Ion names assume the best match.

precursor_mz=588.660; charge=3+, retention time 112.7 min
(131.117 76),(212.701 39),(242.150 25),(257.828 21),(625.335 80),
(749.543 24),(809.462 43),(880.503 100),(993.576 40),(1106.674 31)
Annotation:
m/z 625.335: y5
m/z 809.462: y7
m/z 880.503: y8
m/z 993.576: y9
m/z 1106.674: y10
m/z 242.150: b2
Likeliest peptide: IQAESELLAALHAIER
Chance of being right: 0.90
Elemental formula: C77H130N22O25; Explained intensity: 67%; Precursor neutral mass: 1762.958 Da; Order taken from the database: I1-Q2, A3-E6, A10-L11, H12-R16

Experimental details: organism=Microbacterium sp. The sample: strain: Viu2A. enzyme=trypsin. Instrument | Q Exactive HF.